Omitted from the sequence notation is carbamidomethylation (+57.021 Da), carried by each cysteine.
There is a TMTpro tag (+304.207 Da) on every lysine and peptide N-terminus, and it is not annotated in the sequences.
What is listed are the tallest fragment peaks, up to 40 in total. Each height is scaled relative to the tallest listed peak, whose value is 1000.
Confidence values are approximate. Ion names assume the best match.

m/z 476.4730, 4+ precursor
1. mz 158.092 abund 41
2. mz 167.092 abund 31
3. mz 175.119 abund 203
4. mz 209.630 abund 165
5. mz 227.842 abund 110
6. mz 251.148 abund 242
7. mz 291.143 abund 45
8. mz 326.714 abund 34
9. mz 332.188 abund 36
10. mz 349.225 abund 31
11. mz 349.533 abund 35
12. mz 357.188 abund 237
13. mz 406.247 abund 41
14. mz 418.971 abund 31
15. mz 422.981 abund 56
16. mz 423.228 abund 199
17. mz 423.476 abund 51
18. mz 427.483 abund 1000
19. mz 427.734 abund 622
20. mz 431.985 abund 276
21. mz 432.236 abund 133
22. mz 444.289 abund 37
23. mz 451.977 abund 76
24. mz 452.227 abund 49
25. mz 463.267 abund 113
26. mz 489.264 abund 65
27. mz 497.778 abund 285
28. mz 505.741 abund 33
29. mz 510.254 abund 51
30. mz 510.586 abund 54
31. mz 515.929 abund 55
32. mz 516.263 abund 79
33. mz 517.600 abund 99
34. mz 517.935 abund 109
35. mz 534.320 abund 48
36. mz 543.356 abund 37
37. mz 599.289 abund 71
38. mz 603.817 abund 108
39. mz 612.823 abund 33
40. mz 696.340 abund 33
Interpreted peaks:
175.119,y1 +R
349.225,b3^2+ +RVH
406.247,b4^2+ +N
463.267,b5^2+ +N
158.092,y1-17
251.148,y4-98^2+
357.188,y6-98^2+
543.356,b2-17
497.778,b6-98^2+
603.817,b8-98^2+
451.977,prec-98^4+
452.227,prec-98^4+ iso1
Sequence: RVHNNS[Phospho]PDTS[Phospho]RR
Match confidence: tentative
Close rivals: RVHNNS[Phospho]PDT[Phospho]SRR, tentative
The site of the modification is ambiguous.
From protein: BUD13 homolog (BUD13, Q9BRD0)
Protein's organism: Homo sapiens
Observed mass: 1901.863 Da

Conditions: Derived from Homo sapiens. Recorded for this sample: method: TMTpro 18-plex, Orbitrap HCD MS2. Protease: trypsin. Method used for fragmentation: HCD.